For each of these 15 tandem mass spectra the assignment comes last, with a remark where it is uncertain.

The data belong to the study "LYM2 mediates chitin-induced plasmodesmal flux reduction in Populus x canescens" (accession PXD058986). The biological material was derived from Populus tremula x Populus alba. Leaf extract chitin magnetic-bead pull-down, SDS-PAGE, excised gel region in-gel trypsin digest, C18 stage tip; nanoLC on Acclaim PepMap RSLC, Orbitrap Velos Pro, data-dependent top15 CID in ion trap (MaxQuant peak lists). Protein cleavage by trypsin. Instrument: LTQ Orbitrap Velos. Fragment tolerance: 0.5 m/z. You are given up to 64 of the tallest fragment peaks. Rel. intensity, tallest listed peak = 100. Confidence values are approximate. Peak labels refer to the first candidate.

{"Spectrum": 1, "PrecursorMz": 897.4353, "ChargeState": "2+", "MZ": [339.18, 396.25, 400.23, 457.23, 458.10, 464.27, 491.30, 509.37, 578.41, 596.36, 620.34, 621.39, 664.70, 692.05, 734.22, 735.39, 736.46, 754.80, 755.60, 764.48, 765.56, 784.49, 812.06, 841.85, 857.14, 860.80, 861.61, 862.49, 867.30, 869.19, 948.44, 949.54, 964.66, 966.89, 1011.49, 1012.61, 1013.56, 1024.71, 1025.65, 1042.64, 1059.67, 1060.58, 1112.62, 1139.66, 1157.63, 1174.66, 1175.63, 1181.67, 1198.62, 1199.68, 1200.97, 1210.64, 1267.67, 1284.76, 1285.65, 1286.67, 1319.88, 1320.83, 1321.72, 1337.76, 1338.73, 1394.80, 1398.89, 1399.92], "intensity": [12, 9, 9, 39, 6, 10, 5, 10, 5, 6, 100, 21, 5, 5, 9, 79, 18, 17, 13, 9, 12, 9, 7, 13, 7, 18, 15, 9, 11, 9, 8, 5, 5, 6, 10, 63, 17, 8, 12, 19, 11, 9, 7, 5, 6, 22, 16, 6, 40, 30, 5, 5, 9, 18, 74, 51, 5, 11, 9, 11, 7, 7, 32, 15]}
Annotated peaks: 400.23 y_4; 457.23 y_5 +G; 620.34 y_6 +Y; 735.39 y_7 +N[+0.9840]; 1012.61 y_9 +NY; 1198.62 y_10 +W; 1285.65 y_11 +S; 1398.89 y_12 +L; 869.19 y_15^2 +PLQ; 396.25 b_4; 509.37 b_5 +L; 596.36 b_6 +S; 1059.67 b_9 +WNY; 1174.66 b_10 +N[+0.9840]; 1337.76 b_11 +Y; 1394.80 b_12 +G; 1181.67 y_10-17; 1267.67 y_11-18; 491.30 b_5-18; 578.41 b_6-18; 764.48 b_7-18; 765.56 b_7-17; 1042.64 b_9-17; 1157.63 b_10-17; 458.10 y_5 isotope; 621.39 y_6 isotope; 736.46 y_7 isotope; 1013.56 y_9 isotope; 1060.58 b_9 isotope; 1175.63 b_10 isotope; 1199.68 y_10 isotope; 1286.67 y_11 isotope; 1338.73 b_11 isotope; 1399.92 y_12 isotope
Ranking:
1. GPLQLSWNYN[+0.9840]YGPAGR (prob. 40%)
2. GPIQLSWNYN[+0.9840]YGPAGR (prob. 40%)
3. GPLQLSWN[+0.9840]YNYGPAGR (prob. 20%)

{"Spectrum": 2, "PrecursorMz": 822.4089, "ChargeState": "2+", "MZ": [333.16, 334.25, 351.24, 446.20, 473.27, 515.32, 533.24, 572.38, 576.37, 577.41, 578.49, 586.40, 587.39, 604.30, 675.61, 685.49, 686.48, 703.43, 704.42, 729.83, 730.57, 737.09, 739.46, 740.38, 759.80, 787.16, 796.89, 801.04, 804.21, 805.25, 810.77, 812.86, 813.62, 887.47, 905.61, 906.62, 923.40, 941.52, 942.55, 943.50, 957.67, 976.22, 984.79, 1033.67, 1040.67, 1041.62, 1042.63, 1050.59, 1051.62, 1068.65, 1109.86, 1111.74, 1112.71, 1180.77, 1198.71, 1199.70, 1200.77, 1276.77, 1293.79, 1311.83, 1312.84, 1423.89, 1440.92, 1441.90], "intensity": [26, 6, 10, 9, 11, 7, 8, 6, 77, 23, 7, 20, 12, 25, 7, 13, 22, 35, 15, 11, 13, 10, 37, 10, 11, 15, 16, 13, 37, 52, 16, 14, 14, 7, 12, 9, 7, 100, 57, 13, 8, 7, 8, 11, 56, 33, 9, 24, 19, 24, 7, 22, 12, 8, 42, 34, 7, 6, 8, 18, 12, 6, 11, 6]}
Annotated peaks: 351.24 y_3 +FGK; 576.37 y_5 +PQ; 739.46 y_6 +Y; 941.52 y_8 +N[+0.9840]S; 1040.67 y_9 +V; 1111.74 y_10 +A; 1198.71 y_11 +S; 1311.83 y_12 +L; 333.16 b_3 +NAF; 446.20 b_4 +L; 533.24 b_5 +S; 604.30 b_6 +A; 703.43 b_7 +V; 905.61 b_9 +N[+0.9840]S; 1068.65 b_10 +Y; 1293.79 b_12 +PQ; 923.40 y_8-18; 1180.77 y_11-18; 515.32 b_5-18; 586.40 b_6-18; 685.49 b_7-18; 686.48 b_7-17; 887.47 b_9-18; 1050.59 b_10-18; 1276.77 b_12-17; 1423.89 b_13-17; 675.61 a_7; 1440.92 b_13 or y_13-18; 813.62 parent-18^2; 577.41 y_5 isotope; 704.42 b_7 isotope; 740.38 y_6 isotope; 942.55 y_8 isotope; 1041.62 y_9 isotope; 1051.62 b_10-18 isotope; 1112.71 y_10 isotope; 1199.70 y_11 isotope; 1312.84 y_12 isotope
Ranking:
1. NAFLSAVN[+0.9840]SYPQFGK (prob. 95%)
Explained intensity: 72%

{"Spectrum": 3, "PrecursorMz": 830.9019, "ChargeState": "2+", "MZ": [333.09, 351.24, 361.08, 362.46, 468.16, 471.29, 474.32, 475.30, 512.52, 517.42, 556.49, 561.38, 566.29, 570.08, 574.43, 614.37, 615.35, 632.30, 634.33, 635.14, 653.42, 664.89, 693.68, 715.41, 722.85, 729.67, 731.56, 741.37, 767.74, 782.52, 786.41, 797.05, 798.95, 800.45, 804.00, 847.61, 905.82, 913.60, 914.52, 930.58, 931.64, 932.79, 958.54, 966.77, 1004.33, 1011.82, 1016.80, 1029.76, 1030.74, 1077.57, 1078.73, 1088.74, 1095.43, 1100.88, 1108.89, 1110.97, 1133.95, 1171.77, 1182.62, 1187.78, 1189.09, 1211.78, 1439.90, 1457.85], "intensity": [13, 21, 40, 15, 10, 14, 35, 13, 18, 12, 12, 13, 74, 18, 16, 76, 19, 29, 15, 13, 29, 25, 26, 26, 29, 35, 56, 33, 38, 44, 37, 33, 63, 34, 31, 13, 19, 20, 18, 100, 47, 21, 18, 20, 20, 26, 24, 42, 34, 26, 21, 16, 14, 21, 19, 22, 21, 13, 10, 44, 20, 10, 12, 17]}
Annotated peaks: 351.24 y_3 +FGK; 566.29 y_5 +SQ; 729.67 y_6 +Y; 930.58 y_8 +NS; 1029.76 y_9 +V; 1100.88 y_10 +A; 1187.78 y_11 +S; 361.08 b_3 +[+27.9949]-NAF; 474.32 b_4 +L; 561.38 b_5 +S; 632.30 b_6 +A; 731.56 b_7 +V; 1182.62 b_11; 1457.85 b_13 +QF; 913.60 y_8-17; 614.37 b_6-18; 1077.57 b_10-18; 1439.90 b_13-18; 475.30 b_4 isotope; 931.64 y_8 isotope; 1030.74 y_9 isotope; 1078.73 b_10-18 isotope
Ranking:
1. [+27.9949]-NAFLSAVNSYSQFGK (prob. 90%)
Explained intensity: 46%

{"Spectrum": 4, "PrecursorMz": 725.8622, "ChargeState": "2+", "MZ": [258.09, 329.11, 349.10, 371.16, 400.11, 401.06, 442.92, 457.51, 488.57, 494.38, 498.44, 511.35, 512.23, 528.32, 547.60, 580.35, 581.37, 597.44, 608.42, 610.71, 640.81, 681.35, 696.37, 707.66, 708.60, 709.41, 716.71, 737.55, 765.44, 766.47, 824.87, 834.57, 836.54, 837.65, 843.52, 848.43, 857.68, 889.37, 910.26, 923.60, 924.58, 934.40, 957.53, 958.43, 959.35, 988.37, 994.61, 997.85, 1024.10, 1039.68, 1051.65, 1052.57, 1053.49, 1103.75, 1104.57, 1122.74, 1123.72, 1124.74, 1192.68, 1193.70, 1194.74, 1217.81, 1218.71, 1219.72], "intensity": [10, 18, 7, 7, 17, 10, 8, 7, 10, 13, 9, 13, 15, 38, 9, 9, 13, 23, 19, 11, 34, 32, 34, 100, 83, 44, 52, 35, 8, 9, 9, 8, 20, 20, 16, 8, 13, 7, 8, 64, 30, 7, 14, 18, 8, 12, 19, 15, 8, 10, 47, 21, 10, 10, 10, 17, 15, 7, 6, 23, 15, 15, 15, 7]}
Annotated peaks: 494.38 y_4; 608.42 y_5 +N; 737.55 y_6 +E; 836.54 y_7 +V; 923.60 y_8 +S; 994.61 y_9 +A; 1051.65 y_10 +G; 1122.74 y_11 +A; 1193.70 y_12 +A; 258.09 b_2 +[+57.0215]-AE; 329.11 b_3 +A; 528.32 b_6 +AGA; 843.52 b_9 +SVE; 957.53 b_10 +N; 1104.57 b_11 +F; 1217.81 b_12 +L; 696.37 b_8-18; 597.44 y_12^2 or b_7-18; 716.71 parent-18^2; 924.58 y_8 isotope; 1052.57 y_10 isotope; 1123.72 y_11 isotope; 1194.74 y_12 isotope
Ranking:
1. [+57.0215]-AEAAGASVENFLSK (prob. 45%)
2. AE[+57.0215]AAGASVENFLSK (prob. 25%)
Same sequence; the site is what is uncertain.

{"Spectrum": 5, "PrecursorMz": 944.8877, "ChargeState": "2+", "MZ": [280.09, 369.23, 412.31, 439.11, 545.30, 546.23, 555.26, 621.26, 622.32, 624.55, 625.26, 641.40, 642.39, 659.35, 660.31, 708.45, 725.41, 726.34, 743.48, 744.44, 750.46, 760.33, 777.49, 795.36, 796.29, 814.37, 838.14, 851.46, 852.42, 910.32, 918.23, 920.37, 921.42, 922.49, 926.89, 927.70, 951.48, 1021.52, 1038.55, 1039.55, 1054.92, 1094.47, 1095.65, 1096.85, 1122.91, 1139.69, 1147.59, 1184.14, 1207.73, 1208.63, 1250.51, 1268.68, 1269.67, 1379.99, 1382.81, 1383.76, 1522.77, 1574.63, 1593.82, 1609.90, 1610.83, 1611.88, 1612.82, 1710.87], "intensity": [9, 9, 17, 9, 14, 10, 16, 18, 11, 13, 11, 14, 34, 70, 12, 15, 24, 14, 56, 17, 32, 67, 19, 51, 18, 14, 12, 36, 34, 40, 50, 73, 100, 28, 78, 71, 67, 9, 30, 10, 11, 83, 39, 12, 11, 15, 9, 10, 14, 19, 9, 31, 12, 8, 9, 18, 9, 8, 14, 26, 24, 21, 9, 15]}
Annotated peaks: 280.09 y_2 +TC[+57.0215]; 621.26 y_5 +NNL; 750.46 y_6 +E; 851.46 y_7 +T; 1094.47 y_10 +GVS; 1207.73 y_11 +L; 1610.83 y_14 +C[+57.0215]S[+27.9949]Q; 439.11 b_3 +DYC[+57.0215]; 795.36 b_6 +S[+27.9949]QL; 951.48 b_8 +GV; 1038.55 b_9 +S; 1139.69 b_10 +T; 1268.68 b_11 +E; 1382.81 b_12 +N; 1609.90 b_14 +NL; 1710.87 b_15 +T; 921.42 y_8-17; 1593.82 y_14-17; 777.49 b_6-18; 1021.52 b_9-17; 796.29 b_6 isotope; 922.49 y_8-17 isotope; 1039.55 b_9 isotope; 1095.65 y_10 isotope; 1269.67 b_11 isotope; 1611.88 y_14 isotope
Ranking:
1. DYC[+57.0215]S[+27.9949]QLGVSTENNLTC[+57.0215] (prob. 65%)
2. [+27.9949]-DYC[+57.0215]SQLGVSTENNLTC[+57.0215] (prob. 25%)
Same sequence; the site is what is uncertain.

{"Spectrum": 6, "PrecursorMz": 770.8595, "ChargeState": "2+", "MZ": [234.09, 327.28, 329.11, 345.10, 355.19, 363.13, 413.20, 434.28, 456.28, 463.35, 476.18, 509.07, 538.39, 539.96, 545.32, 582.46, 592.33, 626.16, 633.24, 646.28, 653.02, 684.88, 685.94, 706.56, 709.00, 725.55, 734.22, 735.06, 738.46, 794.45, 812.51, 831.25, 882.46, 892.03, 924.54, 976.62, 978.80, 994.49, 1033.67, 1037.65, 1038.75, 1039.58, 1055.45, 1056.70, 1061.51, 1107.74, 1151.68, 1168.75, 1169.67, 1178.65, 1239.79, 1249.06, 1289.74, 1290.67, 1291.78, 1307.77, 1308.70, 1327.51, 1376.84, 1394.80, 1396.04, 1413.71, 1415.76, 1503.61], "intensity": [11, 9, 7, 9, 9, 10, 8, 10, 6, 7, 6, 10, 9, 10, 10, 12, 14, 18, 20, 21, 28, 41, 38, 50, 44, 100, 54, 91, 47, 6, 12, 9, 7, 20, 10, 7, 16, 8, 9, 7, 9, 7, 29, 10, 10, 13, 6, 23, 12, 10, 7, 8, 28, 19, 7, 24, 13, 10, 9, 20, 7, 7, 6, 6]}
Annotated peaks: 434.28 y_4; 812.51 y_7 +E[+21.9819]NI; 1168.75 y_10 +INE; 706.56 y_13^2 +SGV; 994.49 b_9; 1107.74 b_10 +I; 1178.65 b_11 +A; 1307.77 b_12 +E; 1394.80 b_13 +S; 794.45 y_7-18; 924.54 y_8-17; 1037.65 y_9-18; 1151.68 y_10-17; 355.19 b_4-18; 582.46 b_6-18; 976.62 b_9-18; 1289.74 b_12-18; 1376.84 b_13-18; 1169.67 y_10 isotope; 1308.70 b_12 isotope
Ranking:
1. ESGVINEENIAESK plus a sodium ion in place of a proton (+21.982 Da), site not determined (prob. 90%)

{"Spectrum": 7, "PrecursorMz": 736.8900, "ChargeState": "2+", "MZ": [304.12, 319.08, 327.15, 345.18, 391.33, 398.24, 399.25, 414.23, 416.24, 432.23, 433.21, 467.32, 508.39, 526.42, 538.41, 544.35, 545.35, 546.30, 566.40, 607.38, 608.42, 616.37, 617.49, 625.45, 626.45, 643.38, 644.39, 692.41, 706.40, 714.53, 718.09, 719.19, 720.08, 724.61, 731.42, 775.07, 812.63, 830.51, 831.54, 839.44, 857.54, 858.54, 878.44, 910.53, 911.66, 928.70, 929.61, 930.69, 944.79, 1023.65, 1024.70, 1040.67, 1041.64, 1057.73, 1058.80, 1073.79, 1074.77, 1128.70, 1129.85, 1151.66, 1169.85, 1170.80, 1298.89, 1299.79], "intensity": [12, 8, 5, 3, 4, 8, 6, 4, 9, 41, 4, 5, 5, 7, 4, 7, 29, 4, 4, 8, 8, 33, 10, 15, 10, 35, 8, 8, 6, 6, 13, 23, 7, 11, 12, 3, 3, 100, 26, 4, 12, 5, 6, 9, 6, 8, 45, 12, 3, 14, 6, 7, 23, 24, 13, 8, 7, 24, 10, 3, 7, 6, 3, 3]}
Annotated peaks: 304.12 y_2 +ER; 432.23 y_3 +Q; 545.35 y_4 +L; 616.37 y_5 +A; 731.42 y_6 +N[+0.9840]; 830.51 y_7 +V; 929.61 y_8 +V; 1057.73 y_9 +Q; 1128.70 y_10 +A; 345.18 b_4; 416.24 b_5 +A; 544.35 b_6 +Q; 643.38 b_7 +V; 857.54 b_9 +VN[+0.9840]; 1041.64 b_11 +AL; 414.23 y_3-18; 1040.67 y_9-17; 692.41 y_13-18^2; 327.15 b_4-18; 398.24 b_5-18; 526.42 b_6-18; 625.45 b_7-18; 839.44 b_9-18; 910.53 b_10-18; 1023.65 b_11-18; 1151.66 b_12-18; 433.21 y_3 isotope; 546.30 y_4 isotope; 617.49 y_5 isotope; 644.39 b_7 isotope; 831.54 y_7 isotope; 858.54 b_9 isotope; 911.66 b_10-18 isotope; 930.69 y_8 isotope; 1058.80 y_9 isotope; 1129.85 y_10 isotope
Ranking:
1. ASSVAQVVN[+0.9840]ALQER (prob. 99%)
Explained intensity: 76%

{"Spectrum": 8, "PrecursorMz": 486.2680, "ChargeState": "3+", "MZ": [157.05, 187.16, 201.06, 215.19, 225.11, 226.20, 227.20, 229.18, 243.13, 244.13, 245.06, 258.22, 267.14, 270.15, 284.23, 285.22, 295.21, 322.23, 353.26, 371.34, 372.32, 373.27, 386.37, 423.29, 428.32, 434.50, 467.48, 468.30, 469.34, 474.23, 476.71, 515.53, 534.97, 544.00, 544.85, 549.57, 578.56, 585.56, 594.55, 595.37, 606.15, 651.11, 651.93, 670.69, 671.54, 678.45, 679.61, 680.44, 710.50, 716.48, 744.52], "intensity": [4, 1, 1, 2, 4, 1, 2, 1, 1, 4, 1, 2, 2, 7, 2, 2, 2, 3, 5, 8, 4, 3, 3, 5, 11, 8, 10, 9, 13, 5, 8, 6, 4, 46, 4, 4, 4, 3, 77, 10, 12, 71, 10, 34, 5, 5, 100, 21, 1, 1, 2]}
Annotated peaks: 322.23 y_2 +FR; 515.53 y_8^2; 544.00 y_9^2 +G; 594.55 y_10^2 +T; 651.11 y_11^2 +L; 679.61 y_12^2 +G; 270.15 b_3 +VGL; 428.32 b_5 +TG; 353.26 b_4-18
Ranking:
1. VGLTGLTVAEH[+57.0215]FR (prob. 50%)
2. VGLTGLTVAE[+57.0215]HFR (prob. 20%)
Same sequence; the site is what is uncertain.

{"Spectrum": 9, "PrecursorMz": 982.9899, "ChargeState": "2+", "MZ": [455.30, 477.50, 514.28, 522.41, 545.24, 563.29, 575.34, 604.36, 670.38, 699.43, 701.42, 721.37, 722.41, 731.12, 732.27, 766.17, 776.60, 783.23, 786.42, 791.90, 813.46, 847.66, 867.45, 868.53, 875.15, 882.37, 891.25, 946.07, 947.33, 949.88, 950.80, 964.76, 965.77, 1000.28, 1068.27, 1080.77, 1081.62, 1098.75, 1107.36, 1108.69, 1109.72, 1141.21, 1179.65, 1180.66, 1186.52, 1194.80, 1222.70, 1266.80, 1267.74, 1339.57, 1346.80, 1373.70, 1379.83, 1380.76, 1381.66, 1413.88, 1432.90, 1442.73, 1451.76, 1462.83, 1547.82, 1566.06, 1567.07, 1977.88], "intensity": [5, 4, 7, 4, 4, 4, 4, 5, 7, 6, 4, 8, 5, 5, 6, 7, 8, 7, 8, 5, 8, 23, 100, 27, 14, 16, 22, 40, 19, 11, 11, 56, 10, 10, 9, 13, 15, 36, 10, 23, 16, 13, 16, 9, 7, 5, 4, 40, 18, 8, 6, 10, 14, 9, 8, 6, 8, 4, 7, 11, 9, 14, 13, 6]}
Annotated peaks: 867.45 y_8; 1108.69 y_10 +QL; 1179.65 y_11 +A; 1379.83 y_13 +LS; 1566.06 y_15 +N[+0.9840]A; 847.66 y_16^2 +Q; 891.25 y_17^2 +S; 786.42 b_8; 1098.75 b_11 +AQL; 1413.88 b_14 +PAF; 1432.90 y_14-18; 1547.82 y_15-18; 1080.77 b_11-18; 1081.62 b_11-17; 1266.80 y_12 or b_13; 868.53 y_8 isotope; 1109.72 y_10 isotope; 1180.66 y_11 isotope; 1380.76 y_13 isotope; 1567.07 y_15 isotope
Ranking:
1. LASQN[+0.9840]ALSAQLPAFC[+57.0215]SSAK (prob. 60%)
2. LASQNALSAQ[+0.9840]LPAFC[+57.0215]SSAK (prob. 10%)
Same sequence; the site is what is uncertain.

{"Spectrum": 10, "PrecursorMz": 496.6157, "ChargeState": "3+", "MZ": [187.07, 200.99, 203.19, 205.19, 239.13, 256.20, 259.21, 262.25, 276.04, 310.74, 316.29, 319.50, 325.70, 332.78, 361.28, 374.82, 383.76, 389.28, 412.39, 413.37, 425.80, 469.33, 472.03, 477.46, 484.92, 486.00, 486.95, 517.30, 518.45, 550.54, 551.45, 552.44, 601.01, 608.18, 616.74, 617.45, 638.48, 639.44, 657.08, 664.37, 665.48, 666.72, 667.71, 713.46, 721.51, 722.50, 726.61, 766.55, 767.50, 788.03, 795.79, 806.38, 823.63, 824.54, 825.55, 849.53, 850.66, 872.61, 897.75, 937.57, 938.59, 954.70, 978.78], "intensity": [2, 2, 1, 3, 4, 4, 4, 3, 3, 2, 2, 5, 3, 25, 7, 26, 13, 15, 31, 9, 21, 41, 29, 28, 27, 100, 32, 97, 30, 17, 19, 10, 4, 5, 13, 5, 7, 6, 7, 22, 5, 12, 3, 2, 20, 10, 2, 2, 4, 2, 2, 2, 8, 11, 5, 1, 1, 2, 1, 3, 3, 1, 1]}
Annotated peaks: 389.28 y_3 +TIR; 517.30 y_5 +GA; 259.21 y_5^2; 664.37 y_6 +F; 332.78 y_6^2; 721.51 y_7 +G; 361.28 y_7^2; 425.80 y_8^2 +Q[+0.9840]; 937.57 y_9 +S; 469.33 y_9^2; 616.74 y_12^2 +PVV; 256.20 b_2 +VR; 551.45 b_5 +PVV; 638.48 b_6 +S; 767.50 b_7 +Q[+0.9840]; 824.54 b_8 +G; 486.00 b_9^2 +F; 550.54 b_11^2 +GA; 601.01 b_12^2 +T; 239.13 b_2-17; 477.46 b_9-18^2; 518.45 y_5 isotope; 665.48 y_6 isotope; 722.50 y_7 isotope; 825.55 b_8 isotope
Ranking:
1. VRPVVSQ[+0.9840]GFGATIR (prob. 95%)
Explained intensity: 66%

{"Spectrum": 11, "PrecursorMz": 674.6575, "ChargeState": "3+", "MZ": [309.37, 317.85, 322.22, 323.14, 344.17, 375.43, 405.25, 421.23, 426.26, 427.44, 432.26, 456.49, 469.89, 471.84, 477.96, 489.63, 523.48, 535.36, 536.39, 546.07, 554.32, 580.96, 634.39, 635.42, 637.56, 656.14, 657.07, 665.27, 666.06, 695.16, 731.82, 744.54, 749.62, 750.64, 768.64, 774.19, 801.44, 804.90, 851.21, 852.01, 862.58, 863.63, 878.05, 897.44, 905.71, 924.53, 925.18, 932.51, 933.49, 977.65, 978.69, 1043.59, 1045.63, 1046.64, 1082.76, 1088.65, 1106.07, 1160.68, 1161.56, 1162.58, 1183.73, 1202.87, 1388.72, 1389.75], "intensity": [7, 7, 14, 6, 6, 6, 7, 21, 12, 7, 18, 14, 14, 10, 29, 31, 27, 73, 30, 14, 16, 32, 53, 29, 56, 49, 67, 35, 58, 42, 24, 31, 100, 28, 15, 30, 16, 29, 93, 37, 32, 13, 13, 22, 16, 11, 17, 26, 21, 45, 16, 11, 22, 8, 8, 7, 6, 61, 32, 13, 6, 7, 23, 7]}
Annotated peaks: 322.22 y_2 +FR; 421.23 y_3 +V; 535.36 y_4 +N; 634.39 y_5 +V; 317.85 y_5^2; 749.62 y_6 +D; 375.43 y_6^2; 862.58 y_7 +L; 977.65 y_8 +D; 489.63 y_8^2; 546.07 y_9^2 +L; 905.71 y_16^2; 456.49 b_4; 932.51 b_9; 1045.63 b_10 +L; 523.48 b_10^2; 1160.68 b_11 +D; 580.96 b_11^2; 637.56 b_12^2 +L; 1388.72 b_13 +D; 695.16 b_13^2; 744.54 b_14^2 +V; 851.21 b_16^2 +NV; 924.53 b_17^2 +F; 801.44 b_15^2 or b_7-17; 536.39 y_4 isotope; 635.42 y_5 isotope; 750.64 y_6 isotope; 863.63 y_7 isotope; 978.69 y_8 isotope; 1046.64 b_10 isotope; 1161.56 b_11 isotope
Ranking:
1. IVDQC[+57.0215]SN[+0.9840]GGLDLDVNVFR (prob. 95%)
Explained intensity: 63%

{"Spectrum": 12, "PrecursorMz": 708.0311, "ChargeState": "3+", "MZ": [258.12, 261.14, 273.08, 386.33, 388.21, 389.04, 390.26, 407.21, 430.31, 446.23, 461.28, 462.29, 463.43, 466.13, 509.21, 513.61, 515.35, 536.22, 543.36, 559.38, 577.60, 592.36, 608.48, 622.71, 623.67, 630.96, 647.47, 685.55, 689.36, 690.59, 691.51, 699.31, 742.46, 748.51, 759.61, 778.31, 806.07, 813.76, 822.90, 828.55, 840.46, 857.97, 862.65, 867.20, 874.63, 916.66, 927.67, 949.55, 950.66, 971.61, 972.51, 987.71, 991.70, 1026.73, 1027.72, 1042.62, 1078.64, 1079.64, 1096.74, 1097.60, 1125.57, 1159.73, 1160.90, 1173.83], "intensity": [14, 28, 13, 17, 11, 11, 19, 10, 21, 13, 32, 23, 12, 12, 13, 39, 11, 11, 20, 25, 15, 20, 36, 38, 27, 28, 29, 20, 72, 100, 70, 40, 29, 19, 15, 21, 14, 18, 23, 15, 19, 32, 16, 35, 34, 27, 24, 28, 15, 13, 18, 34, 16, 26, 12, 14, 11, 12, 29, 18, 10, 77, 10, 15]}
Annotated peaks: 261.14 y_2 +NK; 390.26 y_3 +E; 461.28 y_4 +A; 647.47 y_6 +SV; 748.51 y_7 +T; 862.65 y_8 +N; 949.55 y_9 +S; 1096.74 y_10 +F; 273.08 b_2 +[+57.0215]-SQ; 386.33 b_3 +I; 742.46 b_7; 927.67 b_9 +AN; 1026.73 b_10 +V; 513.61 b_10^2; 1173.83 b_11 +F; 630.96 b_12^2 +S; 867.20 b_17^2; 543.36 y_5-17; 857.97 b_17-18^2; 950.66 y_9 isotope; 1027.72 b_10 isotope; 1097.60 y_10 isotope
Ranking:
1. [+57.0215]-SQIASVVANVFSNTSVAENK (prob. 65%)

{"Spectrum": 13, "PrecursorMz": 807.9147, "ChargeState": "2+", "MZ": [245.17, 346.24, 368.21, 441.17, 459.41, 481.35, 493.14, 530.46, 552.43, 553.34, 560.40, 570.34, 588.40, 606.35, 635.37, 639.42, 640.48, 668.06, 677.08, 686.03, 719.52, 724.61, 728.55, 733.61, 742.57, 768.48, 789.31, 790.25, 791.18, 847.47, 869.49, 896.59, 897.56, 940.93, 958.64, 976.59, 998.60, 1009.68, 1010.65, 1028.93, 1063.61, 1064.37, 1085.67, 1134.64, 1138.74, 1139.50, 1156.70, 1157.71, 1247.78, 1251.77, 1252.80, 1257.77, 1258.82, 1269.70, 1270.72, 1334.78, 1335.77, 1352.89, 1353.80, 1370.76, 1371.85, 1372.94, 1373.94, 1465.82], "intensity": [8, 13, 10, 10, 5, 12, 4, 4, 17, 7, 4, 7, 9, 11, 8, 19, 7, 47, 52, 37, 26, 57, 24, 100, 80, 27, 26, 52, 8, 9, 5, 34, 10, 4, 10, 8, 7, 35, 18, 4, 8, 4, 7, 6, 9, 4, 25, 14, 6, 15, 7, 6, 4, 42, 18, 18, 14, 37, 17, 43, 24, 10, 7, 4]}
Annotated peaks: nothing assigned
Ranking: no peptide assigned

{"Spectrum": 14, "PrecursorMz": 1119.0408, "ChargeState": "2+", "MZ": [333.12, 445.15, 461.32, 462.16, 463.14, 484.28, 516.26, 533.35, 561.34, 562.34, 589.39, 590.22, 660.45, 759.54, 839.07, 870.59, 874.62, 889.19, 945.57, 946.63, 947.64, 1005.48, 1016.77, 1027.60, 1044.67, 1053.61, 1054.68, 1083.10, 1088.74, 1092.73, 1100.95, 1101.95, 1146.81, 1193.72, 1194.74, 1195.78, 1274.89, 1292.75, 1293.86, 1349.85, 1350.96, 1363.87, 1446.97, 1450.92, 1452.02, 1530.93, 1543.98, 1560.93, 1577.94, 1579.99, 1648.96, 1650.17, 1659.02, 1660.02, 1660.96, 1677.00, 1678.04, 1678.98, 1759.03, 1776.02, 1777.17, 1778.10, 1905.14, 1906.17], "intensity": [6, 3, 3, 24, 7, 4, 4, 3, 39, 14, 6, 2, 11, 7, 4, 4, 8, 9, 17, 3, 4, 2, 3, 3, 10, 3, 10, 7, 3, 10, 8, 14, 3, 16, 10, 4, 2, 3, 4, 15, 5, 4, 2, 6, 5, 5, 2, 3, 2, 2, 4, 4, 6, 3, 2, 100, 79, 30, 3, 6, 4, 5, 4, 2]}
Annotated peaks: 461.32 y_4; 589.39 y_6 +GA; 660.45 y_7 +A; 874.62 y_9 +DV; 1092.73 y_11 +FA; 1193.72 y_12 +T; 1349.85 y_14 +GV; 1450.92 y_15 +T; 1579.99 y_16 +E; 1677.00 y_17 +P; 839.07 y_17^2; 1776.02 y_18 +V; 1905.14 y_19 +E; 462.16 b_3 +[+57.0215]-FQE; 561.34 b_4 +V; 1044.67 b_9; 1363.87 b_12 +TFA; 1577.94 b_14 +DV; 1648.96 b_15 +A; 1659.02 y_17-18; 870.59 b_7-18; 1027.60 b_9-17; 1560.93 b_14-17; 533.35 a_4; 1016.77 a_9; 945.57 b_8 or y_10; 463.14 b_3 isotope; 562.34 b_4 isotope; 590.22 y_6 isotope; 1194.74 y_12 isotope; 1350.96 y_14 isotope; 1452.02 y_15 isotope; 1678.04 y_17 isotope; 1777.17 y_18 isotope; 1906.17 y_19 isotope
Ranking:
1. [+57.0215]-FQEVPETGVTFADVAGADQAK (prob. 90%)
Explained intensity: 73%

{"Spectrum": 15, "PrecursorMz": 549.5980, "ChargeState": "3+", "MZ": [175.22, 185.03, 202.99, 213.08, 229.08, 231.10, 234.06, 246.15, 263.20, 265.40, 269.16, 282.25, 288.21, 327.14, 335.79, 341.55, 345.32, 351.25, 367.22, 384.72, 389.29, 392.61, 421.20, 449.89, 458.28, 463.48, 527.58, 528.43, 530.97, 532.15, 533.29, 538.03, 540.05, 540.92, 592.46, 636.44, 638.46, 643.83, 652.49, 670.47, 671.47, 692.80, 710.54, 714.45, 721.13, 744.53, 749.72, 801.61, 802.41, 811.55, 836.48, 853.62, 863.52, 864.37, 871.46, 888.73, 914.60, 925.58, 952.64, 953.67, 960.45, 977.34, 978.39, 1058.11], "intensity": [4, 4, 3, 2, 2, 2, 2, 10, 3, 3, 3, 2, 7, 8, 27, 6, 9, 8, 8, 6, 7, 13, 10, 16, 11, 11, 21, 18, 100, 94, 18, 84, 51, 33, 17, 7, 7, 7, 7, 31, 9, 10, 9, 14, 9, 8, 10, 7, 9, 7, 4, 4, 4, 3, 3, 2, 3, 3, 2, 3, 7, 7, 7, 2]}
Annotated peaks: 246.15 y_2 +AR; 345.32 y_3 +V; 458.28 y_4 +I; 670.47 y_6 +PD; 335.79 y_6^2; 392.61 y_7^2 +N; 449.89 y_8^2 +N; 592.46 y_11^2 +DGL; 202.99 b_2 +SN[+0.9840]; 636.44 b_6; 863.52 b_8 +LN; 977.34 b_9 +N; 538.03 b_10^2 +P; 185.03 b_2-18; 671.47 y_6 isotope
Ranking:
1. SN[+0.9840]NFDGLNNPDIVAR (prob. 50%)
2. SNN[+0.9840]FDGLNNPDIVAR (prob. 40%)
Same sequence; the site is what is uncertain.